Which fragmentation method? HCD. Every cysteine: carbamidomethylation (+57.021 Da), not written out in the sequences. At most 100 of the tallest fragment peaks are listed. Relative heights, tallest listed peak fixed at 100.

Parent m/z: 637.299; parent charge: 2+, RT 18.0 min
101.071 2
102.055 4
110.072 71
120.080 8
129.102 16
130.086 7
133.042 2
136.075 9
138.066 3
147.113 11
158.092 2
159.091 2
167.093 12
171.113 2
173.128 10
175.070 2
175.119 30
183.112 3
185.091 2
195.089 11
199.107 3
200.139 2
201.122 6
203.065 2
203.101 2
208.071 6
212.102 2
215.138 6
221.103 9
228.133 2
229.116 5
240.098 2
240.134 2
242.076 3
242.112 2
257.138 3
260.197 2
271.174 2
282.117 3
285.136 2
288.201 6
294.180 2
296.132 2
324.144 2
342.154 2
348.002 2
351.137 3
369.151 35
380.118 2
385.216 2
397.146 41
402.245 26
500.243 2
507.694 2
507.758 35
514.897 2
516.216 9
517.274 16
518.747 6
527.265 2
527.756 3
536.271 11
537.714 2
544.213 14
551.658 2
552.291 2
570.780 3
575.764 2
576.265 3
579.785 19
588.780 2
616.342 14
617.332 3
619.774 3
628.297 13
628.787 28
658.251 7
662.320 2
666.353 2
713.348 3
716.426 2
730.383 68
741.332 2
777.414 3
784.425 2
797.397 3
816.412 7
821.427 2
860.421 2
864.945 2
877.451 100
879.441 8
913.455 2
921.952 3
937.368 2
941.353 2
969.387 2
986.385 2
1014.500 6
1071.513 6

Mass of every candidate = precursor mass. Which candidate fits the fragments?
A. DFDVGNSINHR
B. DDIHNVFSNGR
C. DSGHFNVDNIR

DSGHFNVDNIR (C). The matched b and y ions number 3 for A, 2 for B and 16 for C.

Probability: 99%
Fragment annotation: 175.119: y1, 288.201: y2, 402.245: y3, 517.274: y4, 616.342: y5, 730.383: y6, 877.451: y7, 1014.500: y8, 507.758: y8^2, 536.271: y9^2, 579.785: y10^2, 203.065: b2, 397.146: b4, 544.213: b5, 658.251: b6, 986.385: b9, 158.092: y1-NH3, 271.174: y2-NH3, 385.216: y3-NH3, 500.243: y4-NH3, 713.348: y6-NH3, 860.421: y7-NH3, 527.265: y9-H2O^2, 527.756: y9-NH3^2, 570.780: y10-H2O^2, 242.076: b3-H2O, 175.070: a2, 369.151: a4, 516.216: a5, 628.297: precursor-H2O^2, 628.787: precursor-NH3^2, 167.093: internal GH-CO, 195.089: internal GH, 200.139: internal NI-CO, 228.133: internal NI, 257.138: internal HF-CO, 282.117: internal SGH, 285.136: internal HF, 342.154: internal GHF, 110.072: immonium H, 120.080: immonium F